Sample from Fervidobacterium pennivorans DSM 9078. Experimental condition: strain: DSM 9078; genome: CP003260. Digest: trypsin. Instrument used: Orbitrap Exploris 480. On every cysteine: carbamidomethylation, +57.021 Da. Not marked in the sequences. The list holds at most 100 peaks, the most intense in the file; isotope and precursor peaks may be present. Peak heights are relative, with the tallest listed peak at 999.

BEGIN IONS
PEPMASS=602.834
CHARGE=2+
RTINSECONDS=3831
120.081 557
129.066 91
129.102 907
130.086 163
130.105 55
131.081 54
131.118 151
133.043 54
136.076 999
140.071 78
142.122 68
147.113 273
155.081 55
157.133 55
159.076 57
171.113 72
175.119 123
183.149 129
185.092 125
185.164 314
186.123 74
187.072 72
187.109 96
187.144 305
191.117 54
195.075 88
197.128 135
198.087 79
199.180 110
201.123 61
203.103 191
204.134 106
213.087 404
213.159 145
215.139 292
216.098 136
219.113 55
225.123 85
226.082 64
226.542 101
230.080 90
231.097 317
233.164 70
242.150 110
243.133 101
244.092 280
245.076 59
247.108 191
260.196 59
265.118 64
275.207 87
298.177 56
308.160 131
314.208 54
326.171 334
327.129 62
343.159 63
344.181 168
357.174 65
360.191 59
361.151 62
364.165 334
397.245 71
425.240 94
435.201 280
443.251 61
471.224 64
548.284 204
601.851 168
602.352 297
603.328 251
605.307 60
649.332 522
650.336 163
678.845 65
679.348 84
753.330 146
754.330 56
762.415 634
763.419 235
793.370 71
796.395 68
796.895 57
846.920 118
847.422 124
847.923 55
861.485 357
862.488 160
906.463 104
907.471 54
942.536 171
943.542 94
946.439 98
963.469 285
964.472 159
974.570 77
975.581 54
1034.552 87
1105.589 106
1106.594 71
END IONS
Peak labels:
147.113: y1 +K
204.134: y2 +G
364.165: y3 +C
435.201: y4 +A
548.284: y5 +L
649.332: y6 +T
762.415: y7 +I
861.485: y8 +V
974.570: y9 +I
231.097: b2 +ET
344.181: b3 +I
443.251: b4 +V
129.102: y1-H2O
130.086: y1-NH3
186.123: y2-H2O
187.109: y2-NH3
213.087: b2-H2O
326.171: b3-H2O
425.240: b4-H2O
203.103: a2
314.208: int(TIV)
133.043: Imm-C(cam)
130.105: y1-H2O M+1
650.336: y6 M+1
763.419: y7 M+1
862.488: y8 M+1
975.581: y9 M+1
What it could be:
1. ETIVITLACGK - 0.99
Modified residues: only the fixed ones
Elemental formula: C52H93N13O17S
Calculated mass: 1203.6533 Da
Matched intensity: 41%
Organism: Fervidobacterium pennivorans
Likely interfering peptide: ITEEDLAKIEEEMKK, charge 3, m/z 602.64; its peaks: b2 215.139, y2 275.207, y6 793.370, y7 906.463, y8 1034.552, y9 1105.589